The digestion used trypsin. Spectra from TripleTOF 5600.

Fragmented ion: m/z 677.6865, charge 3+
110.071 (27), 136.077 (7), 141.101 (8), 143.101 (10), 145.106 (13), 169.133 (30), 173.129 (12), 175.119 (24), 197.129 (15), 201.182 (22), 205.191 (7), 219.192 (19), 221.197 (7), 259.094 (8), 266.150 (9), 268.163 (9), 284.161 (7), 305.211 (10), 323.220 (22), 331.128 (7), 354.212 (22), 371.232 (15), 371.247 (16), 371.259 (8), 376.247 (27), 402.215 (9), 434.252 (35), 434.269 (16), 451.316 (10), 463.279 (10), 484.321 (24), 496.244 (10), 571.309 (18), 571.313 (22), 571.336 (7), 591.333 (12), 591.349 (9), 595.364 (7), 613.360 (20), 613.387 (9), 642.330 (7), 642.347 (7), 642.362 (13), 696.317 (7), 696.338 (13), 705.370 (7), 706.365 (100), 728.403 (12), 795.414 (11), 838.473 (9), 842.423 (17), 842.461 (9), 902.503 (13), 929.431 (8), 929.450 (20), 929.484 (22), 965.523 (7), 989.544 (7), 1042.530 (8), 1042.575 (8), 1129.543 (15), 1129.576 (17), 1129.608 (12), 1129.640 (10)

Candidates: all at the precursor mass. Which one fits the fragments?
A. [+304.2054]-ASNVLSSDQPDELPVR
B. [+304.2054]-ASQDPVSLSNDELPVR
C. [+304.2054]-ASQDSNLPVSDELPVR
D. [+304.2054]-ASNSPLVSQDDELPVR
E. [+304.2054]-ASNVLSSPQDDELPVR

Choice B ([+304.2054]-ASQDPVSLSNDELPVR).

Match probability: 99%
Matched peaks: {"175.12": "y1", "266.15": "internal PVS-H2O", "284.16": "internal PVS", "305.21": "cleaved tag", "354.21": "y3-NH3", "371.25": "y3", "376.25": "b1", "463.28": "b2", "484.32": "y4", "591.33": "b3", "595.36": "y5-H2O", "613.36": "y5", "706.37": "b4", "728.40": "y6", "842.42": "y7", "902.50": "b6", "929.48": "y8", "1042.53": "y9", "1129.58": "y10"}